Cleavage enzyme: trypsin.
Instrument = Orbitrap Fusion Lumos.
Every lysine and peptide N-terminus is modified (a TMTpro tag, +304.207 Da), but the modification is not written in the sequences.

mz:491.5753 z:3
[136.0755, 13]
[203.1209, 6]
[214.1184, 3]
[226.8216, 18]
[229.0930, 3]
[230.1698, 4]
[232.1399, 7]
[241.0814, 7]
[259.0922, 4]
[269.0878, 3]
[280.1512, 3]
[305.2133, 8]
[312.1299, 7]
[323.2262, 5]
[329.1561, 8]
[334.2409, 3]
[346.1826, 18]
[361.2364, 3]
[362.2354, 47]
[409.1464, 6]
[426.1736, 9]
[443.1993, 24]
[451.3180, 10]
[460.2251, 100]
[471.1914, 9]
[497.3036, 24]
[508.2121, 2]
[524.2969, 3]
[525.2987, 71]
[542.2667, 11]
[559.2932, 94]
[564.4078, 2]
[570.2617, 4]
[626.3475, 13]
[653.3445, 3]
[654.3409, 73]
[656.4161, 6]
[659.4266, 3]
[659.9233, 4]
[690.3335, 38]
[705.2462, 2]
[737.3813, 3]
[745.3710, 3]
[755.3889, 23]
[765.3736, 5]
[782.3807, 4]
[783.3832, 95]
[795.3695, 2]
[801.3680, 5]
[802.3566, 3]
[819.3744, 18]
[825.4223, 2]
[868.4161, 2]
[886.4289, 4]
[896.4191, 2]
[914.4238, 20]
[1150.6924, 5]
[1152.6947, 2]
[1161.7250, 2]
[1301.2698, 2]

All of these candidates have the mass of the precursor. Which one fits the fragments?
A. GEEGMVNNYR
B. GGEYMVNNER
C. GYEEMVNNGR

GYEEMVNNGR, candidate C. b and y ions that find a matching peak: 1 for A, 1 for B and 12 for C.

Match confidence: very high
Interpreted peaks:
232.1399,y2 +GR
346.1826,y3 +N
460.2251,y4 +N
559.2932,y5 +V
280.1512,y5²⁺
690.3335,y6 +M
819.3744,y7 +E
362.2354,b1 +G
525.2987,b2 +Y
654.3409,b3 +E
783.3832,b4 +E
914.4238,b5 +M
329.1561,y3-NH3
443.1993,y4-NH3
542.2667,y5-NH3
801.3680,y7-H2O
802.3566,y7-NH3
765.3736,b4-H2O
896.4191,b5-H2O
334.2409,a1
497.3036,a2
626.3475,a3
755.3889,a4
886.4289,a5
214.1184,internal VN
229.0930,internal NN
241.0814,internal EE-H2O
259.0922,internal EE
136.0755,imm(Y)
305.2133,whole tag